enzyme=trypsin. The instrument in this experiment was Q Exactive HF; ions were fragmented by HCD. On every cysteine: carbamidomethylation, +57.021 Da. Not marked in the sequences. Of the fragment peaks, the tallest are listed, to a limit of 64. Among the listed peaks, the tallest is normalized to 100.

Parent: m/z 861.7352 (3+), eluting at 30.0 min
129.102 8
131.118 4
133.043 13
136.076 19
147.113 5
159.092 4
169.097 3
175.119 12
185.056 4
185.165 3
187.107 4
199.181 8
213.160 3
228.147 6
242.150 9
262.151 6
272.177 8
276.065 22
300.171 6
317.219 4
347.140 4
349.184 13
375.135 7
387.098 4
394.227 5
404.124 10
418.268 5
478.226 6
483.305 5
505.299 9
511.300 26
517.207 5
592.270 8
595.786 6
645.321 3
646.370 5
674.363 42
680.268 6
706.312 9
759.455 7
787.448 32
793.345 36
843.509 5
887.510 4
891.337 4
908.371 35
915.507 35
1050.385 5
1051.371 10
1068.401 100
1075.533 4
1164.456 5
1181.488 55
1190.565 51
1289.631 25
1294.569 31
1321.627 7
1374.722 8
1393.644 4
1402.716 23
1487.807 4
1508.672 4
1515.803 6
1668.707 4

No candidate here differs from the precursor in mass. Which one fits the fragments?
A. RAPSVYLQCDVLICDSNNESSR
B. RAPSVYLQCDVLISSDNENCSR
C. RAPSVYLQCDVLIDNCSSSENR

RAPSVYLQCDVLICDSNNESSR, labeled A. b and y ions with a match: 27 for A, 21 for B and 21 for C.

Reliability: confident
Matched peaks:
* 175.12 = y(1)
* 262.15 = y(2)
* 349.18 = y(3)
* 478.23 = y(4)
* 592.27 = y(5)
* 706.31 = y(6)
* 793.35 = y(7)
* 908.37 = y(8)
* 1068.40 = y(9)
* 1181.49 = y(10)
* 1294.57 = y(11)
* 1393.64 = y(12)
* 1508.67 = y(13)
* 1668.71 = y(14)
* 228.15 = b(2)
* 511.30 = b(5)
* 674.36 = b(6)
* 787.45 = b(7)
* 394.23 = b(7)^2+
* 915.51 = b(8)
* 1075.53 = b(9)
* 1190.57 = b(10)
* 595.79 = b(10)^2+
* 1289.63 = b(11)
* 645.32 = b(11)^2+
* 1402.72 = b(12)
* 1515.80 = b(13)
* 1050.39 = y(9)-H2O
* 1051.37 = y(9)-NH3
* 1164.46 = y(10)-NH3
* 483.31 = a(5)
* 646.37 = a(6)
* 759.46 = a(7)
* 887.51 = a(8)
* 1374.72 = a(12)
* 1487.81 = a(13)
* 169.10 = internal-AP
* 185.17 = internal-VL-CO
* 187.11 = internal-SV
* 213.16 = internal-VL
* 242.15 = internal-LQ
* 276.07 = internal-CD
* 375.14 = internal-CDV
* 404.12 = internal-QCD
* 517.21 = internal-LQCD
* 133.04 = Imm-C(cam)
* 136.08 = Imm-Y